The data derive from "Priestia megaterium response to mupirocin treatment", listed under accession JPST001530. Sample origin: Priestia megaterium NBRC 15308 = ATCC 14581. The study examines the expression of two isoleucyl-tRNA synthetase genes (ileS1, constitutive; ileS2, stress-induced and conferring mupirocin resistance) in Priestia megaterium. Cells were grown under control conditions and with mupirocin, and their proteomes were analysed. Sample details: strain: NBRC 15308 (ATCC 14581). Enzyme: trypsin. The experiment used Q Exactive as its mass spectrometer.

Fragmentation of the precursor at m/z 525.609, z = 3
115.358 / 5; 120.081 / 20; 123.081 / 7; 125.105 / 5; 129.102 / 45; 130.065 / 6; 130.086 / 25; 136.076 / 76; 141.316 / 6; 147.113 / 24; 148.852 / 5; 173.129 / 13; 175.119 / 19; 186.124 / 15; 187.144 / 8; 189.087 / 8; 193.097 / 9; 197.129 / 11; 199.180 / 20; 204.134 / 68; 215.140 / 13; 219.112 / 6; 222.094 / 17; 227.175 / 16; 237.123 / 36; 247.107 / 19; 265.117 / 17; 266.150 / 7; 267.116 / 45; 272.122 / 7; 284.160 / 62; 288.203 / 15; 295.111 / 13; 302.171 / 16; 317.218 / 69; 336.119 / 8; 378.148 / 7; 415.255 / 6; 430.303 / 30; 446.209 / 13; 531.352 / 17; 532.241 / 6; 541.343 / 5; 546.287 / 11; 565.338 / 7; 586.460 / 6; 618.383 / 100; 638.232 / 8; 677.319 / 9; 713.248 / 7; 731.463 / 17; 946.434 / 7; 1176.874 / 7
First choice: MYTYDGLLSTLLGK [99%]
Modified residues: none
Chemical formula: C72H115N15O22S
Calculated mass: 1573.8062 Da
Cleavages seen: 8 of 13
Species: Priestia megaterium
Neutral mass: 1573.805 Da
Peak identities:
115.358 / 5 = ?; 120.081 / 20 = ?; 123.081 / 7 = ?; 125.105 / 5 = ?; 129.102 / 45 = y1-H2O+; 130.065 / 6 = ?; 130.086 / 25 = y1-NH3+; 136.076 / 76 = Y immonium; 141.316 / 6 = ?; 147.113 / 24 = y1+; 148.852 / 5 = ?; 173.129 / 13 = ?; 175.119 / 19 = ?; 186.124 / 15 = y2-H2O+; 187.144 / 8 = TL-CO internal; 189.087 / 8 = ST internal; 193.097 / 9 = ?; 197.129 / 11 = TL-H2O internal; 199.180 / 20 = LL-CO internal; 204.134 / 68 = y2+; 215.140 / 13 = TL internal; 219.112 / 6 = ?; 222.094 / 17 = ?; 227.175 / 16 = LL internal; 237.123 / 36 = YT-CO internal; 247.107 / 19 = YT-H2O internal; 265.117 / 17 = YT internal; 266.150 / 7 = ?; 267.116 / 45 = a2+; 272.122 / 7 = ?; 284.160 / 62 = LST-H2O internal; 288.203 / 15 = ?; 295.111 / 13 = b2+; 302.171 / 16 = LST internal; 317.218 / 69 = y3+; 336.119 / 8 = YDG internal; 378.148 / 7 = b3-H2O+; 415.255 / 6 = LLST internal; 430.303 / 30 = y4+; 446.209 / 13 = ?; 531.352 / 17 = y5+; 532.241 / 6 = ?; 541.343 / 5 = ?; 546.287 / 11 = ?; 565.338 / 7 = ?; 586.460 / 6 = ?; 618.383 / 100 = y6+; 638.232 / 8 = ?; 677.319 / 9 = ?; 713.248 / 7 = ?; 731.463 / 17 = y7+; 946.434 / 7 = ?; 1176.874 / 7 = ?